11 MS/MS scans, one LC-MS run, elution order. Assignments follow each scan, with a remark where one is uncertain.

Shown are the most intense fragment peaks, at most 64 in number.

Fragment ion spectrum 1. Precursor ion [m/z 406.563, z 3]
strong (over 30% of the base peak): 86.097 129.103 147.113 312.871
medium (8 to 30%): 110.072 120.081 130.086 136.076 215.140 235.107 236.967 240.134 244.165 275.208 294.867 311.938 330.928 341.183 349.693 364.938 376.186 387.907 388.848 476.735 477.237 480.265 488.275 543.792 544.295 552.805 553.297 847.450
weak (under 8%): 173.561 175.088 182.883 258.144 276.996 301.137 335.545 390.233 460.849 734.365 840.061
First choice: IEKLNETDKK (prob. 99%)
Intensity explained: 42%
Fragment assignments:
imm(L/I)	86.097
y1-H2O	129.103
y1-NH3	130.086
y1	147.113
a2	215.140
y2	275.208
y3	390.233
y8^2	488.275
y9-H2O^2	543.792
y6	734.365
y7	847.450

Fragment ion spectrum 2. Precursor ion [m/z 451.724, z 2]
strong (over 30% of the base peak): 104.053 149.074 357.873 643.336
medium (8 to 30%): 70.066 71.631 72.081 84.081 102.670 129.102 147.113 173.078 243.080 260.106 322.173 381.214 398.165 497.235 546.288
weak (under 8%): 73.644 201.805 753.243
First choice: MQPGDQVK (prob. 90%)
Intensity explained: 72%
Fragment assignments:
imm(P)	70.066
imm(V)	72.081
imm(K-NH3)	84.081
imm(M)	104.053
y1-H2O	129.102
y1	147.113
b2-NH3	243.080
b2	260.106
y6^2	322.173
internal-QPGD	398.165
internal-PGDQV	497.235
y5	546.288
y6	643.336

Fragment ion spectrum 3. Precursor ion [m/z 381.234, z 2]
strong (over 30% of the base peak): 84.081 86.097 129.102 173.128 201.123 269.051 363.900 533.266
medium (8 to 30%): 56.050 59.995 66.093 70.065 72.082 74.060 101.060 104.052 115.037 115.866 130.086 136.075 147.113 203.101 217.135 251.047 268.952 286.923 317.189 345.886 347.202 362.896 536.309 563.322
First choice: SLILGMK (prob. 80%)
Fragment assignments:
imm(K-NH3)	84.081
imm(L/I)	86.097
imm(M)	104.052
y1-H2O	129.102
y1-NH3	130.086
y1	147.113
a2	173.128
b2	201.123

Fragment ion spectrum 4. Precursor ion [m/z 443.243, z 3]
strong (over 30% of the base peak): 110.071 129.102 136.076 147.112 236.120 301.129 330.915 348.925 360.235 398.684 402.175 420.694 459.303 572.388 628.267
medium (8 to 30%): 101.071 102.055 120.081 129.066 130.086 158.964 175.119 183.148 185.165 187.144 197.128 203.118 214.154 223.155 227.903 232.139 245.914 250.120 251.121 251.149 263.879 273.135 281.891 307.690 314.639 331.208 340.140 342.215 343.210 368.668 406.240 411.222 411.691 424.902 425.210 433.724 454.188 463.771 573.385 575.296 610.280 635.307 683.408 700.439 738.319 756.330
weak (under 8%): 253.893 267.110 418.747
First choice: HYTPEQLVGRK (prob. 99%)
Intensity explained: 53%
Fragment assignments:
imm(Q)	101.071
imm(E)	102.055
imm(H)	110.071
y1-H2O	129.102
y1-NH3	130.086
imm(Y)	136.076
y1	147.112
b4^2	250.120
a2	273.135
b2	301.129
b5^2	314.639
y6-NH3^2	342.215
y3-NH3	343.210
y3	360.235
b3	402.175
y7-H2O^2	406.240
y4	459.303
y8^2	463.771
y5	572.388
b5	628.267
y6-NH3	683.408
y6	700.439
b6-H2O	738.319
b6	756.330

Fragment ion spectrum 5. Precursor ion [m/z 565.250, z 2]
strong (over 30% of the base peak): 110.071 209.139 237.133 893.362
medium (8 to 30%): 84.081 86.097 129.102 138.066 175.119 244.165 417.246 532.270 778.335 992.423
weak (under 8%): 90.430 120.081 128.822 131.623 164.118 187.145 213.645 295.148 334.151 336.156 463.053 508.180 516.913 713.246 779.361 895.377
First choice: HVDMDDLER (prob. 99%)
Intensity explained: 79%
Fragment assignments:
imm(L/I)	86.097
imm(H)	110.071
y1	175.119
a2	209.139
b2	237.133
b3-H2O	334.151
y3	417.246
y4	532.270
b6	713.246
y6	778.335
y7	893.362
y8	992.423

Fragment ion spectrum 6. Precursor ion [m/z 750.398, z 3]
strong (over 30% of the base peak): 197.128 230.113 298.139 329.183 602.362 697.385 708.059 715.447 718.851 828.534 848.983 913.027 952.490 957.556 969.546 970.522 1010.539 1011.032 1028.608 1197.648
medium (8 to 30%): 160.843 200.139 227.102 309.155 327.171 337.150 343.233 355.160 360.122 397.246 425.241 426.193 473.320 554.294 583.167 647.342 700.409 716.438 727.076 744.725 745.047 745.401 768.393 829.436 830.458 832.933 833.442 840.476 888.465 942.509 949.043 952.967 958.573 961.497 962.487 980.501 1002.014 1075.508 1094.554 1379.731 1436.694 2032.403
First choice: TQVQQWVKDGHIEVNGSPVK (prob. 90%)
Intensity explained: 24%
Fragment assignments:
b2	230.113
b3	329.183
y3	343.233
y7	700.409
p-NH3^3	744.725
y8	829.436
y15^2	832.933
y15^2 isotope	833.442
y16-NH3^2	888.465
y9	942.509
y17-NH3^2	952.490
y18-NH3^2	1002.014
y18^2	1010.539
y18^2 isotope	1011.032
y13	1379.731

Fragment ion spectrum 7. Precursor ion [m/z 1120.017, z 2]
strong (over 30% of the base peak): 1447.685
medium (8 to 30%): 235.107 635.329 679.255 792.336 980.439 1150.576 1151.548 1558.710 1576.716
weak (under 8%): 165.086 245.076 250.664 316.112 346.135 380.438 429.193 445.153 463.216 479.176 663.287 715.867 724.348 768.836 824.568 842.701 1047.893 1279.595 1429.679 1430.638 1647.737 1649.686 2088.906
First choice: YALDEAEPAEGITEDSSNTVK (prob. 90%)
Intensity explained: 77%
Fragment assignments:
b2	235.107
internal-DE	245.076
internal-DEA	316.112
internal-ALDE	429.193
internal-DEAE	445.153
b4	463.216
y6	635.329
b6	663.287
y14^2	724.348
b7	792.336
y9	980.439
y11	1150.576
y12	1279.595
y14-H2O	1429.679
y14-NH3	1430.638
y14	1447.685
y15-H2O	1558.710
y15	1576.716
y16	1647.737

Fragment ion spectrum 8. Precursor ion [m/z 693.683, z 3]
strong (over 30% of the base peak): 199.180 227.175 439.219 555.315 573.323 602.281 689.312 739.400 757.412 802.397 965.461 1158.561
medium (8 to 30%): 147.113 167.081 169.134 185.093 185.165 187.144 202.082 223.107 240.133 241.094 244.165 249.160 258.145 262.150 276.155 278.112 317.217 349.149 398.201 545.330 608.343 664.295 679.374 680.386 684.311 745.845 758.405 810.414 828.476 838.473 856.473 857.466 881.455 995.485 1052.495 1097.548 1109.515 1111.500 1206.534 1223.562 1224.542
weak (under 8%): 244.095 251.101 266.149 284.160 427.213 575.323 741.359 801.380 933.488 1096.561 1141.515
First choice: KTETIPSVNGSYLSYYEK (prob. 99%)
Intensity explained: 58%
Fragment assignments:
y1	147.113
internal-PS-H2O	167.081
internal-PS	185.093
internal-SY-CO	223.107
internal-SY	251.101
y2-H2O	258.145
internal-PSV-H2O	266.149
y2	276.155
internal-PSV	284.160
internal-PSVN	398.201
y3	439.219
a5	545.330
b5-H2O	555.315
b5	573.323
y4	602.281
y5	689.312
b7-H2O	739.400
b7	757.412
y6	802.397
b8-H2O	838.473
b8	856.473
y7	965.461
y8	1052.495
b11-H2O	1096.561
b11-NH3	1097.548
y9	1109.515
y10-NH3	1206.534
y10	1223.562

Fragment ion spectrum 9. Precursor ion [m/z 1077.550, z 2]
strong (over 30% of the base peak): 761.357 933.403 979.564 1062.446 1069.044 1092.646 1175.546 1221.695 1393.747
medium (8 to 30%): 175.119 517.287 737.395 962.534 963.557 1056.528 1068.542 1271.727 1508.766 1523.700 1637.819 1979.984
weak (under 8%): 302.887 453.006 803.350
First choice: VFNREDGDELPPGVNQLVR (prob. 90%)
Intensity explained: 91%
Fragment assignments:
y1	175.119
b4	517.287
b6	761.357
b8	933.403
y9-NH3	962.534
y9	979.564
b9	1062.446
p-H2O^2	1068.542
p-NH3^2	1069.044
y10	1092.646
b10	1175.546
y11	1221.695
y13	1393.747
y14	1508.766
y15	1637.819
b18	1979.984

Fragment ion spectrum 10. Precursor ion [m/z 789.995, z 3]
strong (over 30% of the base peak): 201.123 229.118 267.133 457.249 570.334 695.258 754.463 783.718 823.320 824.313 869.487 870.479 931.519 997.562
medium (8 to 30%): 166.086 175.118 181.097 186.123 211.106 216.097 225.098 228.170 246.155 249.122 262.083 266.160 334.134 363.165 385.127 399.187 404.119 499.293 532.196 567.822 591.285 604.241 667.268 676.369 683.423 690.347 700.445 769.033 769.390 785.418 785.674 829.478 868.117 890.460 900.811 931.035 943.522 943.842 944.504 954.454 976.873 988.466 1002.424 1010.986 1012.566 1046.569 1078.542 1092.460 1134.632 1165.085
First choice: SHC[Carbamidomethyl]FYQPTAETC[Carbamidomethyl]ENVYNTF (prob. 90%)
Intensity explained: 25%
Fragment assignments:
y1	166.086
b2	225.098
y2-H2O	249.122
y2	267.133
y3-H2O	363.165
b3	385.127
internal-PTAE	399.187
internal-C[Carbamidomethyl]EN	404.119
b4	532.196
a5	667.268
b5	695.258
b6	823.320
b9	1092.460

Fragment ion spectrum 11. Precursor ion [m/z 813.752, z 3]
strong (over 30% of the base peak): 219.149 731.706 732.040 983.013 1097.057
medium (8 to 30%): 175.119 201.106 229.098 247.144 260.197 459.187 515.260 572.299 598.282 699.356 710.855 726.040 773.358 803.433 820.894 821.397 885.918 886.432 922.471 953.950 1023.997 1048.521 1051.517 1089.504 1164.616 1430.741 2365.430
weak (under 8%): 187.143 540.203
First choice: VFPMTEEGKQKLEQELEYLK (prob. 90%)
Intensity explained: 72%
Fragment assignments:
internal-PM-CO	201.106
a2	219.149
internal-PM	229.098
b2	247.144
y2	260.197
internal-PMTE	459.187
y17^3	699.356
y18^3	731.706
y18^3 isotope	732.040
y13^2	803.433
y7	922.471
y16^2	983.013
y17^2	1048.521
y8	1051.517
y18^2	1097.057
y9	1164.616

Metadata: Material from Bacillus atrophaeus ATCC 9372 was analysed. Sample details: strain: ATCC 9372; material: spores; extract: SDS-PAGE single band, trypsin digest. Cleavage enzyme: trypsin. The instrument in this experiment was Q Exactive HF.